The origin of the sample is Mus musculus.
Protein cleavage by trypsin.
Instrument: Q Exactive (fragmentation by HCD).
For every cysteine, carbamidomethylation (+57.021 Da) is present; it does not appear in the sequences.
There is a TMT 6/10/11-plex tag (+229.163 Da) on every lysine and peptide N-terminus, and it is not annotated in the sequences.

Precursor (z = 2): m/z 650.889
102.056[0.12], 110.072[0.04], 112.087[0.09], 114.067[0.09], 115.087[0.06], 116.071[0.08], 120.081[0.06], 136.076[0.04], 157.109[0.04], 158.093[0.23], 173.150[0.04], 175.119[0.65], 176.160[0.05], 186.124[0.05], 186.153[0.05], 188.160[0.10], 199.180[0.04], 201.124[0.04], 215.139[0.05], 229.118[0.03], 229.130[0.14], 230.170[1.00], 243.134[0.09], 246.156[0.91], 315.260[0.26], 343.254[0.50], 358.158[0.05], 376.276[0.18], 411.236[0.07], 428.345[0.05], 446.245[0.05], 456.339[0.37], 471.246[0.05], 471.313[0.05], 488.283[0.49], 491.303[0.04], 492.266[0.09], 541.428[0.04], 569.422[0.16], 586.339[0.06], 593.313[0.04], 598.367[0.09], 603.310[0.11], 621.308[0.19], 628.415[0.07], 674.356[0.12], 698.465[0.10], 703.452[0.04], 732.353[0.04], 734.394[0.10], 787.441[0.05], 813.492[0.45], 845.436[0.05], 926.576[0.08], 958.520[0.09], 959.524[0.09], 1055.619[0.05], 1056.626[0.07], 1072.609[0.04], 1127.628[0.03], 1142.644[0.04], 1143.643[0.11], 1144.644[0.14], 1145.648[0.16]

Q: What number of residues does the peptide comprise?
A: 9 residues in total.

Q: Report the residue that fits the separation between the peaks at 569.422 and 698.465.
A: The separation is 129.043, consistent with glutamate (E) at residue mass 129.043.

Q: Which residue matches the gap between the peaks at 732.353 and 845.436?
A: Subtraction gives 113.083, which matches the residue mass of leucine or isoleucine (L/I) (113.084).

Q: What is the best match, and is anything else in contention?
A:
1. LLIEDLEAR, 0.99

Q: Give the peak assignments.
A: 102.06 imm. E, 112.09 imm. R-NH3, 157.11 y_1-H2O, 158.09 y_1-NH3, 175.12 y_1, 201.12 int. DL-CO, 215.14 int. IE-CO, 229.12 int. DL, 229.13 y_2-NH3, 230.17 tag ion, 243.13 int. IE, 246.16 y_2, 315.26 a_1, 343.25 b_1, 358.16 int. IED, 428.35 a_2, 456.34 b_2, 471.25 y_8-NH3 2+, 488.28 y_4, 541.43 a_3, 569.42 b_3, 603.31 y_5, 698.47 b_4, 732.35 y_6, 813.49 b_5, 845.44 y_7, 926.58 b_6, 958.52 y_8, 959.52 y_8 M+1, 1055.62 b_7, 1056.63 b_7 M+1

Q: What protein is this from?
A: NADH dehydrogenase [ubiquinone] 1 alpha subcomplex subunit 13 (Ndufa13, Q9ERS2), residues 60 to 68.

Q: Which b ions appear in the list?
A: b1, b2, b3, b4, b5, b6 and b7.

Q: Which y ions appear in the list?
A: y1, y2, y4, y5, y6, y7 and y8.